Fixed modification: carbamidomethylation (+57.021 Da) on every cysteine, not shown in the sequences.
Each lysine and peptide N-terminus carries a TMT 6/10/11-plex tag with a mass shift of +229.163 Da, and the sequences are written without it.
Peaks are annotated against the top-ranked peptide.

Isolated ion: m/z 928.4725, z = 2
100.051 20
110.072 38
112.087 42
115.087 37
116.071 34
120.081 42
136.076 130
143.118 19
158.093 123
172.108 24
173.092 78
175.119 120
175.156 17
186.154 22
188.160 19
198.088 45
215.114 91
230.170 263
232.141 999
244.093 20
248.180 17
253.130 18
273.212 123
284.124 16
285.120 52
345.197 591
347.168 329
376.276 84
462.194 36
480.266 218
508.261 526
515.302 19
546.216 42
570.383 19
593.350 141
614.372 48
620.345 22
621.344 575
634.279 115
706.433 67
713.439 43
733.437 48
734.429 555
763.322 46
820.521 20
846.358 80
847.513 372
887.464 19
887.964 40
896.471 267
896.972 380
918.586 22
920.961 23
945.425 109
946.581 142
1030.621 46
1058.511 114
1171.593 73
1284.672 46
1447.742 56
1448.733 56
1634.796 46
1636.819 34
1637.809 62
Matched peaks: y1 (175.119); y2 (232.141); y3 (347.168); y4 (462.194); y6 (634.279); y7 (763.322); b1 (345.197); b2 (508.261); b3 (621.344); b4 (734.429); b5 (847.513); b6 (946.581); y1-NH3 (158.093); y2-NH3 (215.114); y5-NH3 (546.216); y8-CH4SO (846.358); y9-CH4SO (945.425); y10-CH4SO (1058.511); y11-CH4SO (1171.593); y12-CH4SO (1284.672); y13-CH4SO (1447.742); a2 (480.266); a3 (593.350); a4 (706.433); a6 (918.586); prec-CH4SO 2+ (896.471); AT internal (173.092); imm R-NH3 (112.087); imm Y (136.076); cleaved tag (230.170); prec-CH4SO 2+ iso1 (896.972); y13-CH4SO iso1 (1448.733)
Match: DYLLLVM[+15.9949]EATDDGR
Confidence in the match: 99%
Modifications: oxidation on M7
Elemental formula: C77[13C]4H131N18[15N]O28S
Precursor error: +3.7 ppm
Bonds covered: 12 of 13
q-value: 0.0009
Protein's organism: Mus musculus

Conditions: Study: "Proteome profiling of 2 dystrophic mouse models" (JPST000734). Species sampled: Mus musculus. The sample: strain: C57BL/6 background; material: tibialis anterior muscle; health: mixed: healthy and Duchenne muscular dystrophy models; time: 80 weeks of age; multiplexed genotypes: wild type, mdx, mdx52 (3 mice each); fraction: IEF fraction 03. The protease used was trypsin. Instrument: Q Exactive (fragmentation by HCD).